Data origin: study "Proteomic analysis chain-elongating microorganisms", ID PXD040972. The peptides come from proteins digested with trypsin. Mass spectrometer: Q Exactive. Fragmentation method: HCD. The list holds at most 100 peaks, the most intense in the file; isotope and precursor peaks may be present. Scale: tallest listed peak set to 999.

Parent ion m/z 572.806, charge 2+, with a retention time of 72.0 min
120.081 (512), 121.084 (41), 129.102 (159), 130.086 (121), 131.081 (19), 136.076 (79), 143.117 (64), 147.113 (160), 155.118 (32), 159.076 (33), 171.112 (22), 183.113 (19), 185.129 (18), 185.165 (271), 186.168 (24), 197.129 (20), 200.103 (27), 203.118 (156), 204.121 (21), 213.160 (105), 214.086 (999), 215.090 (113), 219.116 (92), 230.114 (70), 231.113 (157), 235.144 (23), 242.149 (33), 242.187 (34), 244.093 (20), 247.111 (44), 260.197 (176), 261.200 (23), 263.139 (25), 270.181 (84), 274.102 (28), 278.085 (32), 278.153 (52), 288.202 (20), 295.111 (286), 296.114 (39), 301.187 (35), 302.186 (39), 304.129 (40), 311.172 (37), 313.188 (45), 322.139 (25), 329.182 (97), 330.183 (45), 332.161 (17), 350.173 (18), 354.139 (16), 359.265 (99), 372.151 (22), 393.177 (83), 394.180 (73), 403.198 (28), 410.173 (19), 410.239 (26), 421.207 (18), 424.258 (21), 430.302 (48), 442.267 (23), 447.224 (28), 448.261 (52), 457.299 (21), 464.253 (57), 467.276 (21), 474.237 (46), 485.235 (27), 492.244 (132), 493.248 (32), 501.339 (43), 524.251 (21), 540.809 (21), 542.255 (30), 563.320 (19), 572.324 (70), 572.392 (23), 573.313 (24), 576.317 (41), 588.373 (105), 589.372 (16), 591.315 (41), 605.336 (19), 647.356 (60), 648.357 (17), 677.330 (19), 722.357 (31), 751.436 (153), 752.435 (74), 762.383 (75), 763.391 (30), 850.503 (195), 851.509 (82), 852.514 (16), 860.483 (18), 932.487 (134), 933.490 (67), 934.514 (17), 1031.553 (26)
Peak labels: 120.081 imm(F); 295.111 b2+; 850.503 y8+; 260.197 y2+; 147.113 y1+; 129.102 y1-H2O+; 231.113 b2-CH4SO+; 751.436 y7+; 130.086 y1-NH3+; 588.373 y6+; 359.265 y3+; 329.182 internal SAAV; 393.177 internal YSAA; 851.509 y8+ isotope; 136.076 imm(Y); 752.435 y7+ isotope; 230.114 internal SAA; 430.302 y4+; 330.183 b3-CH4SO+; 501.339 y5+; 121.084 imm(F) isotope; 304.129 internal YSA-H2O; 296.114 b2+ isotope; 242.187 y2-H2O+; 242.149 internal AAV; 493.248 b4-CH4SO+; 322.139 internal YSA; 261.200 y2+ isotope; 540.809 parent-CH4SO++; 410.173 internal M[Oxidation]VY; 350.173 internal VYS; 421.207 internal VYSA; 332.161 internal VYS-H2O; 589.372 y6+ isotope; 852.514 y8+ 2nd isotope
What it could be: {"FM[Oxidation]VYSAAVLK": 0.99}
Molecular formula: C54H85N11O14S
Explained intensity: 45%
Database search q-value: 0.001
Neutral mass: 1143.597 Da
Order not shown by the fragments: F1-M2
Probably mixed in: IVGIDAGAGIMK (2+, m/z 572.82): 213.160 b2+; 270.181 b3+; 278.153 y2+; 448.261 y4+; 576.317 y6+; 647.356 y7+; 762.383 y8+; 932.487 y10+; 1031.553 y11+